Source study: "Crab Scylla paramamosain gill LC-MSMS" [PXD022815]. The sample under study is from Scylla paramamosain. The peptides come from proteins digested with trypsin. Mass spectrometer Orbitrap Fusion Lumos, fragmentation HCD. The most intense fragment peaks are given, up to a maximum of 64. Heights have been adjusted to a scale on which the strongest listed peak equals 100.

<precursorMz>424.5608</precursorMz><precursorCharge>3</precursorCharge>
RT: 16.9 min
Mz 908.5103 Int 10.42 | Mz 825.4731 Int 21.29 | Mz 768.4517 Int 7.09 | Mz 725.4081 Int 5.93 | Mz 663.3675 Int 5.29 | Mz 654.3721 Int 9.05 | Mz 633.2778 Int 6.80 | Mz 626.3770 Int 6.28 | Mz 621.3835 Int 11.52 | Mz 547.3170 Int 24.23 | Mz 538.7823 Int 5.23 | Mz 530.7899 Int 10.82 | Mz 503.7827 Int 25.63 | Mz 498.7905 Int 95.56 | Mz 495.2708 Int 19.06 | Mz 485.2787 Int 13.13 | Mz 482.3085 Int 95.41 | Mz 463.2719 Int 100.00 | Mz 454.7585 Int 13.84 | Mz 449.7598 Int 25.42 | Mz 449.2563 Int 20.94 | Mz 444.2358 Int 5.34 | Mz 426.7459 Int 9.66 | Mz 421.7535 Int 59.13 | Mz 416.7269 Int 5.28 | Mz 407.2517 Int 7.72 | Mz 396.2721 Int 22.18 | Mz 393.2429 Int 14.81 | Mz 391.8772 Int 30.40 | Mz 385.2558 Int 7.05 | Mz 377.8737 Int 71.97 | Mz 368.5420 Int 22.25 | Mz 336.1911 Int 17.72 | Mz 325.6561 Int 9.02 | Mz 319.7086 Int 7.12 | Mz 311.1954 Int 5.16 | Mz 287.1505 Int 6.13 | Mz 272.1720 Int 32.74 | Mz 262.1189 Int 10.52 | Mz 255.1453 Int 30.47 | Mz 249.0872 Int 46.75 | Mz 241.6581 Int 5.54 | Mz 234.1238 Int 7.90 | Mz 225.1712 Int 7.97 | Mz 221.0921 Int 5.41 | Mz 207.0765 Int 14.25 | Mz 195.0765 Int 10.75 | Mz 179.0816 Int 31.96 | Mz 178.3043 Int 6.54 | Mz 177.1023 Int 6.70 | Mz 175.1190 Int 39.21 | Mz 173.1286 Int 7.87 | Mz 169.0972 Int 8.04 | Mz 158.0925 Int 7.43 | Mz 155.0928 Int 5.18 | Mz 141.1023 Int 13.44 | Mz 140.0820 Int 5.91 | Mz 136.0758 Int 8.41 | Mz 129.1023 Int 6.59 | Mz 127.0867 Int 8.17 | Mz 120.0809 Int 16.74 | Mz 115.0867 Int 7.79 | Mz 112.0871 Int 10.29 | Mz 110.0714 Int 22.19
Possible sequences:
* NPAM(+15.99)GFRPLPR (prob. 0.99)
Elemental formula: C56H90N18O14S; Calculated mass: 1270.6605 Da; Mass error: +0.1 ppm; Share of listed intensity explained: 50%; Protein's organism: Scylla paramamosain; Observed mass: 1270.661 Da; Order not fixed by the main ion series: N1-P2
Annotation:
175.1190,y(1) +R
272.1720,y(2) +P
385.2558,y(3) +L
482.3085,y(4) +P
241.6581,y(4) 2+
319.7086,y(5) 2+ +R
393.2429,y(6) 2+ +F
421.7535,y(7) 2+ +G
495.2708,y(8) 2+ +M(+15.99)
530.7899,y(9) 2+ +A
158.0925,y(1)-NH3
621.3835,y(5)-NH3
311.1954,y(5)-NH3 2+
768.4517,y(6)-NH3
825.4731,y(7)-NH3
463.2719,y(8)-CH4SO 2+
498.7905,y(9)-CH4SO 2+
195.0765,b(2)-NH3
255.1453,a(3)
112.0871,imm R-NH3
120.0809,imm F